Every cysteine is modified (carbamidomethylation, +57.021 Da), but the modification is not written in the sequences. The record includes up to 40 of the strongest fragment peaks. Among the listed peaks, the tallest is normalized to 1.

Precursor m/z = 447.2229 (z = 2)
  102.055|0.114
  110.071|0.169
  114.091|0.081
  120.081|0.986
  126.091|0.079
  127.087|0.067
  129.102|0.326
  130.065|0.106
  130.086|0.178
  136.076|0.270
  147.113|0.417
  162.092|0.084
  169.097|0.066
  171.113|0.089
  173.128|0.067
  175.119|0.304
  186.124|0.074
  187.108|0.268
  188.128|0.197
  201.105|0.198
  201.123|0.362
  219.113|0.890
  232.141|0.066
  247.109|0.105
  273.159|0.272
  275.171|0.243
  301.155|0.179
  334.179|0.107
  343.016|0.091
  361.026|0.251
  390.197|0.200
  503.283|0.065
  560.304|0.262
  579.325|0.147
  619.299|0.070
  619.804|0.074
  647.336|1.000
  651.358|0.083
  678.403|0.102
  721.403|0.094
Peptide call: [Acetyl]-GFSGLDGAK (very high)
Mods: acetylation on the N-terminus | Molecular formula: C39H60N10O14 | Theoretical neutral mass: 892.4290 Da | Mass error: +2.5 ppm | Explained intensity: 58% | Bond coverage: 6 of 8 | Protein match: Collagen alpha-1(I) chain (COL1A1, P02452) | Organism: Homo sapiens
Interpreted peaks: 120.081 is F immonium, 129.102 is y1-18, 130.086 is y1-17, 147.113 is y1, 171.113 is internal-GL, 201.123 is y2-17, 219.113 is a2, 247.109 is b2, 275.171 is y3, 390.197 is y4, 503.283 is y5, 560.304 is y6, 647.336 is y7

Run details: Origin (species): Homo sapiens. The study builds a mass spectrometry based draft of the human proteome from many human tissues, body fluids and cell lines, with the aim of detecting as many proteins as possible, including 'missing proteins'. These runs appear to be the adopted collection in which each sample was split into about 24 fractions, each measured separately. The digest was prepared with trypsin. Fragmentation type: HCD.